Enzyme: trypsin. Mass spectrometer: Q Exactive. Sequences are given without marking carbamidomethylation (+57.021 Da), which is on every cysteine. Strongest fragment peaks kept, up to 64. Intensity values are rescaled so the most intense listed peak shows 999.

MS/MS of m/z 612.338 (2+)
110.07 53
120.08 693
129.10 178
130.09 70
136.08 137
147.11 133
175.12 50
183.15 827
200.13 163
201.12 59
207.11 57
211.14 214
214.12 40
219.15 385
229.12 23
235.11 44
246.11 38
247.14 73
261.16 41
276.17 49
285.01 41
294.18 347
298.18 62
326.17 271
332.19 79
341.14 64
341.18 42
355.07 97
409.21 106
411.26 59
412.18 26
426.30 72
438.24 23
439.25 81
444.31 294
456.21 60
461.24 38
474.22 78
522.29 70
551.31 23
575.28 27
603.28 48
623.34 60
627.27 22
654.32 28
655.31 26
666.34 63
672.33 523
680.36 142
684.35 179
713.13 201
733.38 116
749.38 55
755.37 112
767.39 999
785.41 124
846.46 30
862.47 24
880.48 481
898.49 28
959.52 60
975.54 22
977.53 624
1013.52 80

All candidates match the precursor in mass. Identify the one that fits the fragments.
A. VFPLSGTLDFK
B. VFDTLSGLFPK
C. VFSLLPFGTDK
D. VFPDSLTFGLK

Pick A, VFPLSGTLDFK. Ion types: b and y; matched: 10 for A, 3 for B, 3 for C and 4 for D.

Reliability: secure
Peak labels: y1 = 147.11, y2 = 294.18, y3 = 409.21, y4 = 522.29, y5 = 623.34, y6 = 680.36, y7 = 767.39, y8 = 880.48, y9 = 977.53, b2 = 247.14, y1-H2O = 129.10, y1-NH3 = 130.09, y2-H2O = 276.17, y7-H2O = 749.38, y8-H2O = 862.47, y9-H2O = 959.52, a2 = 219.15, int(PL-CO) = 183.15, int(LS) = 201.12, int(PL) = 211.14, int(LD) = 229.12, int(SGT) = 246.11, int(PLS) = 298.18, F immonium = 120.08